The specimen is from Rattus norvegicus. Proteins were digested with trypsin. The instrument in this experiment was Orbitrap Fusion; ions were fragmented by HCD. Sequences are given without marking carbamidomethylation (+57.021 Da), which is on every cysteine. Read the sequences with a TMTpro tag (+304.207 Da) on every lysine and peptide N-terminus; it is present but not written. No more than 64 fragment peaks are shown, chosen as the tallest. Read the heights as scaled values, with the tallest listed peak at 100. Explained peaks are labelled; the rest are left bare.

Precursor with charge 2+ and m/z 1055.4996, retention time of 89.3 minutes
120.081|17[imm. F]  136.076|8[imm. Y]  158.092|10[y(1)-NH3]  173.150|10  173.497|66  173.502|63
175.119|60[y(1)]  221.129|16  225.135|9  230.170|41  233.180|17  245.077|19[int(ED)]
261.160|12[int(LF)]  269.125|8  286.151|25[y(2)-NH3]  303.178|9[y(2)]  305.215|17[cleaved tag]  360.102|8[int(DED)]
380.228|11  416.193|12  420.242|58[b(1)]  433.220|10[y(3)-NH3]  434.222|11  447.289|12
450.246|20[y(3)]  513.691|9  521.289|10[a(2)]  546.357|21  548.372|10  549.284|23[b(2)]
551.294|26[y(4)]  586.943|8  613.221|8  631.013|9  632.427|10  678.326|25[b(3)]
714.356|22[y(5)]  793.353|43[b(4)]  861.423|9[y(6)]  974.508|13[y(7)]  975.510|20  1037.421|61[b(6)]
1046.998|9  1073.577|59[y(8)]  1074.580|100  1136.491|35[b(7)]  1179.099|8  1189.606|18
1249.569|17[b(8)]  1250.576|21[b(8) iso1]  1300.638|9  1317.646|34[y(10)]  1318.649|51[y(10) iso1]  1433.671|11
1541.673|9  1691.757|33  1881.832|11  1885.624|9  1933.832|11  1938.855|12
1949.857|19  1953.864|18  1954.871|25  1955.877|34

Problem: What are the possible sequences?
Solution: DEEDEDVLFYTFQR
P(correct): 99%
Next best: -